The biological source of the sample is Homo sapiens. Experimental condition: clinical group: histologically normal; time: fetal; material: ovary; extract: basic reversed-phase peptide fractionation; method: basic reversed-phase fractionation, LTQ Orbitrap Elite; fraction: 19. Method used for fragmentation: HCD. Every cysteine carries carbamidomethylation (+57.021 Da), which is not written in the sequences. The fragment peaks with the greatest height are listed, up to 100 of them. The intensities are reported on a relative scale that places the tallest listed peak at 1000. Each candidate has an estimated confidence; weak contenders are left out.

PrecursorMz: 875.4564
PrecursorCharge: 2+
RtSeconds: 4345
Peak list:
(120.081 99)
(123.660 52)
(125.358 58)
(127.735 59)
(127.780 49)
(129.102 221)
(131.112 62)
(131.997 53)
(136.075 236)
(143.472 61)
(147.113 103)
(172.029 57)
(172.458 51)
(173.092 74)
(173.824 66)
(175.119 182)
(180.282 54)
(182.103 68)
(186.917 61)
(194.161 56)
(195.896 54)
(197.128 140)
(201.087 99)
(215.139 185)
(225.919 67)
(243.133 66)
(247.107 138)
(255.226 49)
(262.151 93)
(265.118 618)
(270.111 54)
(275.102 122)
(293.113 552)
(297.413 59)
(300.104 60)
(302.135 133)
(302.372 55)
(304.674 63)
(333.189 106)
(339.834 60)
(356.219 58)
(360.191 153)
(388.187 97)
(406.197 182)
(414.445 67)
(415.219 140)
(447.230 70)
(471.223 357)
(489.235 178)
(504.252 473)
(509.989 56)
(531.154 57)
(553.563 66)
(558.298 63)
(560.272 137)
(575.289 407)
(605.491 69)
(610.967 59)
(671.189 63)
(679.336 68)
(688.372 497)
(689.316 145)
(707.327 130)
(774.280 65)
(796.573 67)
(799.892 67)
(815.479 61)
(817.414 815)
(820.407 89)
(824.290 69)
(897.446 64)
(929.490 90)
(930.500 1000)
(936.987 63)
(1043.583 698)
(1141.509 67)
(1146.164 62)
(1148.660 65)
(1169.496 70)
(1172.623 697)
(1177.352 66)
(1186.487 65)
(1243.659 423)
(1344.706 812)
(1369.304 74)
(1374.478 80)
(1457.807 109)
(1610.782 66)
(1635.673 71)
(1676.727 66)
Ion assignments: 175.119 -> y1, 262.151 -> y2, 333.189 -> y3, 447.230 -> y4, 504.252 -> y5, 575.289 -> y6, 688.372 -> y7, 817.414 -> y8, 930.500 -> y9, 1043.583 -> y10, 1172.623 -> y11, 1243.659 -> y12, 1344.706 -> y13, 293.113 -> b2, 406.197 -> b3, 707.327 -> b6, 820.407 -> b7, 275.102 -> b2-H2O, 388.187 -> b3-H2O, 489.235 -> b4-H2O, 560.272 -> b5-H2O, 689.316 -> b6-H2O, 265.118 -> a2, 173.092 -> internal TA, 197.128 -> internal LT-H2O, 201.087 -> internal AE, 215.139 -> internal LT, 243.133 -> internal EI, 302.135 -> internal TAE, 356.219 -> internal EIL, 415.219 -> internal LTAE, 136.075 -> Imm-Y
Top candidate: EYLTAEILELAGNASR [near certain]
PTMs: none; Molecular formula: C76H124N20O27; Theoretical neutral mass: 1748.8945 Da; Intensity explained: 69%; Cleavages seen: 14 of 15; From protein: Histone H2A type 1-A (H2AC1, Q96QV6); Species: Homo sapiens; Neutral mass: 1748.898 Da